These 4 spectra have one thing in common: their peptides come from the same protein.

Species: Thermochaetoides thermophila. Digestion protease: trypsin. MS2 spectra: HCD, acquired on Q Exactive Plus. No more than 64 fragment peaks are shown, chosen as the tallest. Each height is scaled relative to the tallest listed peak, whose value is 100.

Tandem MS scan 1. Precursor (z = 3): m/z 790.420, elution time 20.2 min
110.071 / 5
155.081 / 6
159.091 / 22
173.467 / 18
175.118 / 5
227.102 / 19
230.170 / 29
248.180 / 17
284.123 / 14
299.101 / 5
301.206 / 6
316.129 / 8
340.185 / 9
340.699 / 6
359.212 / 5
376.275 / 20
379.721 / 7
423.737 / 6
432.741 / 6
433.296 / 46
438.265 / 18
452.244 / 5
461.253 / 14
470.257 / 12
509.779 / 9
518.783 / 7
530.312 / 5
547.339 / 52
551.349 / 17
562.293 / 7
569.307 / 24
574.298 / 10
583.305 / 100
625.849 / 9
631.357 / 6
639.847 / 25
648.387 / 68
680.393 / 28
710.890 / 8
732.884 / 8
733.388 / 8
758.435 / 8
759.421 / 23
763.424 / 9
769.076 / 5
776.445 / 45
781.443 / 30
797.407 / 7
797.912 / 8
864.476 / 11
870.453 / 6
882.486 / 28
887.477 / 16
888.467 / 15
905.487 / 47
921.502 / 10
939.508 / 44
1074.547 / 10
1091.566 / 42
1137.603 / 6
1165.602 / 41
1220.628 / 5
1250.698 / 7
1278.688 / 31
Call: [TMT6plex]-AHIETTGPEIWEQTNGK[TMT6plex] (0.99)
What each peak is:
110.071  imm(H)
155.081  internal GP
159.091  imm(W)
227.102  internal PE
230.170  cleaved tag
284.123  internal GPE
301.206  b1
316.129  internal WE
340.185  internal PEI
340.699  b4++
376.275  y1
379.721  y5-H2O++
432.741  b6-H2O++
433.296  y2
438.265  b2
461.253  b7-H2O++
470.257  b7++
509.779  b8-H2O++
518.783  b8++
530.312  y3-NH3
547.339  y3
551.349  b3
574.298  b9-H2O++
583.305  b9++
631.357  y4-NH3
639.847  b10++
648.387  y4
680.393  b4
732.884  b11++
733.388  b11++ isotope
758.435  y5-H2O
759.421  y5-NH3
763.424  b5-H2O
776.445  y5
781.443  b5
797.407  b12++
797.912  b12++ isotope
864.476  b6-H2O
882.486  b6
887.477  y6-H2O
888.467  y6-NH3
905.487  y6
921.502  b7-H2O
939.508  b7
1074.547  y7-NH3
1091.566  y7
1137.603  a9
1165.602  b9
1250.698  a10
1278.688  b10

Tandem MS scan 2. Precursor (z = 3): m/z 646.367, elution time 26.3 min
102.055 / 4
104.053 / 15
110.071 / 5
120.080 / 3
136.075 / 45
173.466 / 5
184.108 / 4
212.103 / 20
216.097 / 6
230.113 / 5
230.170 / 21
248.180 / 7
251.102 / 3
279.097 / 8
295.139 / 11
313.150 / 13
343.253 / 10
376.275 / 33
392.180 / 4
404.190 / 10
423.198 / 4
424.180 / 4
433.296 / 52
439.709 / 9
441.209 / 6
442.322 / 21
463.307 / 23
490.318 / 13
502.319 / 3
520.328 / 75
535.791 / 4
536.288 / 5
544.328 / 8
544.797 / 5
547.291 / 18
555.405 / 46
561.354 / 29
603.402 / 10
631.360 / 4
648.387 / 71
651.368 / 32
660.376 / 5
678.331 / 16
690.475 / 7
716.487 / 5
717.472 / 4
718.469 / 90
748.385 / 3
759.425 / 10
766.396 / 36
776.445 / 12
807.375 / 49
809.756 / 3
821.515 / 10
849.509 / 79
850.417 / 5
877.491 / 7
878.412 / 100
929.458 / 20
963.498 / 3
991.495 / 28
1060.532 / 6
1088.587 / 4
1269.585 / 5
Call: [TMT6plex]-LVIYMPNTQSQGK[TMT6plex] (0.99)
What each peak is:
104.053  imm(M)
136.075  imm(Y)
184.108  internal PN-CO
212.103  internal PN
216.097  internal NT
230.113  internal TQ
230.170  cleaved tag
295.139  internal PNT-H2O
313.150  internal PNT
343.253  b1
376.275  y1
433.296  y2
441.209  internal PNTQ
442.322  b2
535.791  y8-H2O++
536.288  y8-NH3++
544.328  y3-NH3
544.797  y8++
555.405  b3
561.354  y3
631.360  y4-NH3
648.387  y4
690.475  a4
718.469  b4
748.385  y11++
759.425  y5-NH3
776.445  y5
821.515  a5
849.509  b5
877.491  y6
1088.587  y8

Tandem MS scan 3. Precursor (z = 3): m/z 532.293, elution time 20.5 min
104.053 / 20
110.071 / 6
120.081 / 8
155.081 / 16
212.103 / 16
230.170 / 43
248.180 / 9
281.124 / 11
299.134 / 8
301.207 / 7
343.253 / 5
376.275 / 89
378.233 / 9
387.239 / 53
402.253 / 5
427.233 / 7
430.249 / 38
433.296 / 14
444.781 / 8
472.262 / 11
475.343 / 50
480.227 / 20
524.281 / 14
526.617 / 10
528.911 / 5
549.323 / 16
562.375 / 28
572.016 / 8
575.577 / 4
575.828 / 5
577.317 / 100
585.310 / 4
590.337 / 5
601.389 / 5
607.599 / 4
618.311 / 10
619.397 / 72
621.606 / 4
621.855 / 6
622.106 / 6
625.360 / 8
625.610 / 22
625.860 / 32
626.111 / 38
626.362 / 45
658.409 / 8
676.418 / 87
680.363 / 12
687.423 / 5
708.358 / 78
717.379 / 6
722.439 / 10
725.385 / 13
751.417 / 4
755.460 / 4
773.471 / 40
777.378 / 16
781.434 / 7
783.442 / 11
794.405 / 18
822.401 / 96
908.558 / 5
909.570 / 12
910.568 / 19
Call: [TMT6plex]-AEFMNPGGSVK[TMT6plex] (0.99)
What each peak is:
104.053  imm(M)
120.081  imm(F)
155.081  internal PG
212.103  internal NP
230.170  cleaved tag
299.134  internal PGGS
301.207  b1
376.275  y1
378.233  y6-H2O++
387.239  y6++
402.253  a2
430.249  b2
475.343  y2
526.617  prec-NH3+++
549.323  a3
562.375  y3
577.317  b3
601.389  y4-H2O
619.397  y4
658.409  y5-H2O
676.418  y5
680.363  a4
708.358  b4
755.460  y6-H2O
773.471  y6
794.405  a5
822.401  b5

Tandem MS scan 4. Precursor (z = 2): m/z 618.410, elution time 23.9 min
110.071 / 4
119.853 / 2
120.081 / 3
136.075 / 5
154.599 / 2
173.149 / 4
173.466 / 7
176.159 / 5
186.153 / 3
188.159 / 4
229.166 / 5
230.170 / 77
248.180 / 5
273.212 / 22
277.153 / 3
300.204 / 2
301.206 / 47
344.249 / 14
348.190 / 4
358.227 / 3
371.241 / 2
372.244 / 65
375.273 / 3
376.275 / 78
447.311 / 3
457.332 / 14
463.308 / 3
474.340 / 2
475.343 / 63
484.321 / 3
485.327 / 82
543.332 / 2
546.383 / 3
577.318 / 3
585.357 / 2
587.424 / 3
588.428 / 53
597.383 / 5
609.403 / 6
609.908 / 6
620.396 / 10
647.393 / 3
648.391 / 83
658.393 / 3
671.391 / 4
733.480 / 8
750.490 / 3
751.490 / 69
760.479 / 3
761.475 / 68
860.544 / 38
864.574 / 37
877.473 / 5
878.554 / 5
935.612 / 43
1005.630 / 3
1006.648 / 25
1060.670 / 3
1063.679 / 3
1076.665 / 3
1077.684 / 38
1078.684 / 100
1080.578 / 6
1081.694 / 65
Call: [TMT6plex]-AALYIVK[TMT6plex] (0.99)
What each peak is:
136.075  imm(Y)
230.170  cleaved tag
273.212  a1
277.153  internal LY
301.206  b1
344.249  a2
348.190  internal ALY
372.244  b2
376.275  y1
457.332  a3
475.343  y2
485.327  b3
588.428  y3
609.403  prec-H2O++
609.908  prec-H2O++ isotope
620.396  a4
648.391  b4
733.480  y4-H2O
751.490  y4
761.475  b5
860.544  b6
864.574  y5
935.612  y6

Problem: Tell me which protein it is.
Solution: Cysteine synthase 1 (CTHT_0069910, G0SHG2, Chaetomium thermophilum).

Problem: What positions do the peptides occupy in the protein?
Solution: AEFMNPGGSVK (68-78), AALYIVK (81-87), LVIYMPNTQSQGK (124-136), AHIETTGPEIWEQTNGK (189-205).

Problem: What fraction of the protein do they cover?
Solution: 48 of 375 residues; coverage 13%.